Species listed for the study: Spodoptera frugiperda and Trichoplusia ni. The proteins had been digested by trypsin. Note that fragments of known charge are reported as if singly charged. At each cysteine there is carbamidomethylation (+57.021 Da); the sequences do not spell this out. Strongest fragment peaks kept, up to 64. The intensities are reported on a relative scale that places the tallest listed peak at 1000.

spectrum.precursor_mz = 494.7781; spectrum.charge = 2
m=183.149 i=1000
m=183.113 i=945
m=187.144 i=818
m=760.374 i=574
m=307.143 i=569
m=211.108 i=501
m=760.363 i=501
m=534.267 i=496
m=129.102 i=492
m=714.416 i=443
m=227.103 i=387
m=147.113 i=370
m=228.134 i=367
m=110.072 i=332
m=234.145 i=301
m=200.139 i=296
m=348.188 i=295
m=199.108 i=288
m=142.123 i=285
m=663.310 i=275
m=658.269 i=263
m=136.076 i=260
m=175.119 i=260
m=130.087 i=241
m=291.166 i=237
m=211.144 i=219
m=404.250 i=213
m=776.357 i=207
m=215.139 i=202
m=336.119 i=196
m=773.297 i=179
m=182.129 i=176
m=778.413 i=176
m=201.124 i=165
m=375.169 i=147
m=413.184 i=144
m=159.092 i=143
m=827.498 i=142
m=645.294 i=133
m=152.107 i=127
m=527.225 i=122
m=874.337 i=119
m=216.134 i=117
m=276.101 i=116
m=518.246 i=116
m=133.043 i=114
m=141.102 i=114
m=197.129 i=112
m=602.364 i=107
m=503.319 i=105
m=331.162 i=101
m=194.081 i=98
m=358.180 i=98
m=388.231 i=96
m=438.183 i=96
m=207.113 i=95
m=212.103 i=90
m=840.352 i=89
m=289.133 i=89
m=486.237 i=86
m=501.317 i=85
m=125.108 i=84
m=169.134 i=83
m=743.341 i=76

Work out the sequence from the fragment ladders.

Charge 2+ and m/z 494.7781 put the neutral mass of the precursor at 987.542 Da.

y ions, from the C-terminus, starting at water plus a proton (19.018):
y1 147.113: +128.095 = K
y2 234.145: +87.032 = S
y3 291.166: +57.021 = G
y4 404.250: +113.084 = L/I
y5 503.319: +99.069 = V
y7 778.413: +275.094 = a gap, perhaps M(+15.99) + Q
From: last y ion; to: whole peptide (MH+); difference: 210.14 = a gap, perhaps L/I + P

Stepping through the b ions from the N-terminus, beginning from a proton (1.007):
b2 211.144: +210.137 = a gap, perhaps L/I + P
b3 358.180: +147.036 = M(+15.99)
b4 486.237: +128.057 = Q

What the steps support is [gap 210.137]M[Oxidation]QVLGSK; they leave the rest open. L stands for leucine or isoleucine, which have the same mass.

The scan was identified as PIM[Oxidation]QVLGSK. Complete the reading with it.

210.137: PI, 210.137 by calculation
Peptide mass: 987.542 Da (calculated).

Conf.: 99%
Labelled peaks: 183.149 a2; 129.102 y1-18; 714.416 y7-64; 147.113 y1; 234.145 y2; 130.087 y1-17; 291.166 y3; 211.144 b2; 404.250 y4; 778.413 y7; 375.169 int. M[Oxidation]QV; 827.498 y8-64; 216.134 y2-18; 503.319 y5; 358.180 b3; 486.237 b4